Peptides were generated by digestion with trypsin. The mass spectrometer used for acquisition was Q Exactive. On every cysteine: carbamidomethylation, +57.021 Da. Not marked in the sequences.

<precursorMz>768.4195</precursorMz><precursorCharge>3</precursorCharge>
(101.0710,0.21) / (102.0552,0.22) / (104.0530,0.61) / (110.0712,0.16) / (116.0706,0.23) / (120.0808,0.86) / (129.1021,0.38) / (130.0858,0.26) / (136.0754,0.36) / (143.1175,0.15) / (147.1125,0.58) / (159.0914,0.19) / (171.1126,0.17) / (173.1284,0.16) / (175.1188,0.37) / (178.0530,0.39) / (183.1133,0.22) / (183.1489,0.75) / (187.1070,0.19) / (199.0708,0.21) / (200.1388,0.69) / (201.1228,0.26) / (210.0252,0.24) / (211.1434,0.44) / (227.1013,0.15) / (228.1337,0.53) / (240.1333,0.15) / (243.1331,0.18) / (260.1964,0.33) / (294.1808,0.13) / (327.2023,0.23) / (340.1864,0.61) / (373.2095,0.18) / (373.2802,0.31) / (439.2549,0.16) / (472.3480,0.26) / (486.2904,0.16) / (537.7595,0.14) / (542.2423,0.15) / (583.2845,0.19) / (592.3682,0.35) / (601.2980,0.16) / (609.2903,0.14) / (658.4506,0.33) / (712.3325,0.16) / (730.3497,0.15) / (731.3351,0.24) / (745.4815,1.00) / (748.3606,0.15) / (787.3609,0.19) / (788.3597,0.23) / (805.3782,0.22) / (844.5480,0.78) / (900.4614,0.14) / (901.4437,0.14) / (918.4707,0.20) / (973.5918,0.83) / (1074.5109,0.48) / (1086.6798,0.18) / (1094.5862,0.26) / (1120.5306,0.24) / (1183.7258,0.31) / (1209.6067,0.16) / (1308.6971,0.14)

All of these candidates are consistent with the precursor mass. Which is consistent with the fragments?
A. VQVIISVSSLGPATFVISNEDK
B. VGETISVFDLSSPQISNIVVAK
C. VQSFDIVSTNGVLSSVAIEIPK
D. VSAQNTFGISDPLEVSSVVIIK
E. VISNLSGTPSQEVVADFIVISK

D (VSAQNTFGISDPLEVSSVVIIK).

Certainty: 99%
Ion assignments: imm(Q) = 101.0710, imm(E) = 102.0552, imm(F) = 120.0808, y1-H2O = 129.1021, y1-NH3 = 130.0858, int GI-CO = 143.1175, y1 = 147.1125, int GI = 171.1126, int IS-CO = 173.1284, int IS-H2O = 183.1133, int PL-CO = 183.1489, b2 = 187.1070, int IS = 201.1228, int PL = 211.1434, b3-H2O = 240.1333, int LE = 243.1331, y2 = 260.1964, int PLE = 340.1864, int VSSV = 373.2095, y3 = 373.2802, int PLEV = 439.2549, y4 = 472.3480, b6-H2O = 583.2845, y11^2 = 592.3682, b6 = 601.2980, y6 = 658.4506, b7-H2O = 730.3497, b7-NH3 = 731.3351, y7 = 745.4815, b7 = 748.3606, b8-NH3 = 788.3597, b8 = 805.3782, y8 = 844.5480, b9-H2O = 900.4614, b9-NH3 = 901.4437, b9 = 918.4707, y9 = 973.5918, y10 = 1086.6798, b11 = 1120.5306, y11 = 1183.7258